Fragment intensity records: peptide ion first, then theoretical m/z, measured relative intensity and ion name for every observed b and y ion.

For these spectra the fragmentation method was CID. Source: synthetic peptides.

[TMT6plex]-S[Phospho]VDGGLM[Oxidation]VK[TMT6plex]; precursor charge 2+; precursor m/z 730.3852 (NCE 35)
mass_to_charge 376.276 intensity 60 assignment y1
mass_to_charge 396.746 intensity 2 assignment y5(2+)
mass_to_charge 397.169 intensity 14 assignment b1
mass_to_charge 425.257 intensity 4 assignment y6(2+)
mass_to_charge 475.344 intensity 15 assignment y2
mass_to_charge 482.770 intensity 2 assignment y7(2+)
mass_to_charge 496.237 intensity 4 assignment b2
mass_to_charge 532.305 intensity 6 assignment y8(2+)
mass_to_charge 611.264 intensity 69 assignment b3
mass_to_charge 622.380 intensity 24 assignment y3
mass_to_charge 668.285 intensity 27 assignment b4
mass_to_charge 735.464 intensity 2 assignment y4
mass_to_charge 792.485 intensity 10 assignment y5
mass_to_charge 838.391 intensity 21 assignment b6
mass_to_charge 849.507 intensity 100 assignment y6
mass_to_charge 964.534 intensity 23 assignment y7
mass_to_charge 985.426 intensity 6 assignment b7
mass_to_charge 1063.602 intensity 15 assignment y8
mass_to_charge 1084.495 intensity 20 assignment b8

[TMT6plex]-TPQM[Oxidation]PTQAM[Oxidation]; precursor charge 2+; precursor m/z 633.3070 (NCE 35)
mass_to_charge 237.090 intensity 21 assignment y2
mass_to_charge 331.218 intensity 33 assignment b1
mass_to_charge 365.149 intensity 7 assignment y3
mass_to_charge 556.329 intensity 22 assignment b3
mass_to_charge 563.249 intensity 83 assignment y5
mass_to_charge 703.365 intensity 100 assignment b4
mass_to_charge 710.285 intensity 19 assignment y6
mass_to_charge 901.465 intensity 22 assignment b6
mass_to_charge 935.396 intensity 43 assignment y8
mass_to_charge 1029.524 intensity 59 assignment b7
mass_to_charge 1100.561 intensity 34 assignment b8

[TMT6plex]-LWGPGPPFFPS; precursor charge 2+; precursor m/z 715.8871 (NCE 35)
mass_to_charge 203.103 intensity 7 assignment y2
mass_to_charge 343.254 intensity 5 assignment b1
mass_to_charge 350.171 intensity 19 assignment y3
mass_to_charge 497.239 intensity 3 assignment y4
mass_to_charge 529.334 intensity 23 assignment b2
mass_to_charge 586.355 intensity 29 assignment b3
mass_to_charge 594.292 intensity 3 assignment y5
mass_to_charge 683.408 intensity 12 assignment b4
mass_to_charge 691.345 intensity 12 assignment y6
mass_to_charge 740.429 intensity 15 assignment b5
mass_to_charge 837.482 intensity 1 assignment b6
mass_to_charge 845.419 intensity 19 assignment y8
mass_to_charge 902.441 intensity 18 assignment y9
mass_to_charge 1081.603 intensity 43 assignment b8
mass_to_charge 1088.520 intensity 5 assignment y10
mass_to_charge 1228.672 intensity 100 assignment b9

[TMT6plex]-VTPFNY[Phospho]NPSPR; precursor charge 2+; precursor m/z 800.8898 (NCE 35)
mass_to_charge 272.172 intensity 19 assignment y2
mass_to_charge 329.239 intensity 44 assignment b1
mass_to_charge 359.204 intensity 4 assignment y3
mass_to_charge 430.286 intensity 51 assignment b2
mass_to_charge 456.257 intensity 24 assignment y4
mass_to_charge 464.190 intensity 1 assignment y7(2+)
mass_to_charge 527.339 intensity 3 assignment b3
mass_to_charge 537.724 intensity 2 assignment y8(2+)
mass_to_charge 570.299 intensity 6 assignment y5
mass_to_charge 586.250 intensity 4 assignment y9(2+)
mass_to_charge 636.774 intensity 5 assignment y10(2+)
mass_to_charge 674.407 intensity 8 assignment b4
mass_to_charge 788.450 intensity 8 assignment b5
mass_to_charge 813.329 intensity 5 assignment y6
mass_to_charge 927.372 intensity 9 assignment y7
mass_to_charge 1031.480 intensity 7 assignment b6
mass_to_charge 1074.440 intensity 19 assignment y8
mass_to_charge 1145.523 intensity 30 assignment b7
mass_to_charge 1171.493 intensity 100 assignment y9
mass_to_charge 1242.576 intensity 2 assignment b8
mass_to_charge 1272.541 intensity 40 assignment y10
mass_to_charge 1329.608 intensity 18 assignment b9
mass_to_charge 1426.661 intensity 8 assignment b10

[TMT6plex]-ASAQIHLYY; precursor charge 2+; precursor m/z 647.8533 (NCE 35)
mass_to_charge 345.145 intensity 2 assignment y2
mass_to_charge 418.719 intensity 3 assignment y6(2+)
mass_to_charge 419.243 intensity 82 assignment b6(2+)
mass_to_charge 458.229 intensity 2 assignment y3
mass_to_charge 459.276 intensity 1 assignment b3
mass_to_charge 475.785 intensity 98 assignment b7(2+)
mass_to_charge 557.316 intensity 100 assignment b8(2+)
mass_to_charge 587.335 intensity 8 assignment b4
mass_to_charge 595.287 intensity 6 assignment y4
mass_to_charge 700.419 intensity 24 assignment b5
mass_to_charge 708.372 intensity 1 assignment y5
mass_to_charge 837.478 intensity 9 assignment b6
mass_to_charge 950.562 intensity 3 assignment b7